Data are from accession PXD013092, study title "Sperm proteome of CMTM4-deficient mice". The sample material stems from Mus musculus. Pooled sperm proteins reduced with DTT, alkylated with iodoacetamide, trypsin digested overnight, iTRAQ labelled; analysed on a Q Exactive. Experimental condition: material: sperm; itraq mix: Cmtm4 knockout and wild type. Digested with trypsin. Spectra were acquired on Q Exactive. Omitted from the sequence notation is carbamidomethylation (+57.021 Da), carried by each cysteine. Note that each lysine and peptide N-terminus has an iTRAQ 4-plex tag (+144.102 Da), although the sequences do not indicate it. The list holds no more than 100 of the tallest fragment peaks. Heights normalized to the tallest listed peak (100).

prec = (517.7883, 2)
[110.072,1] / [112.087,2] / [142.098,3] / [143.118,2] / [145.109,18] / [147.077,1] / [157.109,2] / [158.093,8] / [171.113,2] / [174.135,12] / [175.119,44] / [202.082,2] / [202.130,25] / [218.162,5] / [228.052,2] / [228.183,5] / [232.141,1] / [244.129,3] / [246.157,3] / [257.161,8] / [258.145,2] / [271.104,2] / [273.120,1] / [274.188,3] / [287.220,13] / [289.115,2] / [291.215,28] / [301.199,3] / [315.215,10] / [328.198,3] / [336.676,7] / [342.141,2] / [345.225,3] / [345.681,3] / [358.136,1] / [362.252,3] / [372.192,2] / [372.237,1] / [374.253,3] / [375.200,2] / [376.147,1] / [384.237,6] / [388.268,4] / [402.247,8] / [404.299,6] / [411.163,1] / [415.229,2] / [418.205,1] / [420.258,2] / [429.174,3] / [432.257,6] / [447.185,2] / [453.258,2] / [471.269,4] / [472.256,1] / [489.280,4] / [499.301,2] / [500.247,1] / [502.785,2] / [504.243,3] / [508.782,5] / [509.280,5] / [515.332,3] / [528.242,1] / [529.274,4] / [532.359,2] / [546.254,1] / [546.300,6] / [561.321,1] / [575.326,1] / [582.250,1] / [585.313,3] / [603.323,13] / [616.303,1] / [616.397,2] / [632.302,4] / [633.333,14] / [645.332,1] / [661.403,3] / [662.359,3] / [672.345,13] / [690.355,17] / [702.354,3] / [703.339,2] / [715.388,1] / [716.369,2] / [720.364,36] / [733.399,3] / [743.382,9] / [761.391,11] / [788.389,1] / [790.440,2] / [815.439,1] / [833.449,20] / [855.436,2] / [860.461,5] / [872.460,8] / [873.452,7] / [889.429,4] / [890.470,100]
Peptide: GLSSNSAVR, confident
Formula: C39[13C]3H75N14[15N]O15 | Monoisotopic mass: 1033.5638 Da | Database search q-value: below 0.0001 | From protein: CDGSH iron-sulfur domain-containing protein 1 (Cisd1, Q91WS0) | Location: 2-10 | Protein's organism: Mus musculus | Order taken from the database: none
Peaks accounted for: 112.087 = imm. R-NH3, 143.118 = int(AV-CO), 145.109 = tag ion, 157.109 = y1-H2O, 158.093 = y1-NH3, 171.113 = int(AV), 174.135 = a1, 175.119 = y1, 202.082 = int(SN), 202.130 = b1, 257.161 = y2-NH3, 258.145 = int(SAV), 271.104 = int(SSN-H2O), 273.120 = int(NSA), 274.188 = y2, 287.220 = a2, 289.115 = int(SSN), 315.215 = b2, 328.198 = y3-NH3, 345.225 = y3, 374.253 = a3, 376.147 = int(SSNS), 384.237 = b3-H2O, 402.247 = b3, 415.229 = y4-NH3, 432.257 = y4, 471.269 = b4-H2O, 489.280 = b4, 508.782 = prec-H2O 2+, 509.280 = prec-NH3 2+, 529.274 = y5-NH3, 546.300 = y5, 575.326 = a5, 585.313 = b5-H2O, 603.323 = b5, 616.303 = y6-NH3, 633.333 = y6, 662.359 = a6, 672.345 = b6-H2O, 690.355 = b6, 702.354 = y7-H2O, 703.339 = y7-NH3, 720.364 = y7, 733.399 = a7, 743.382 = b7-H2O, 761.391 = b7, 815.439 = y8-H2O, 833.449 = y8, 860.461 = b8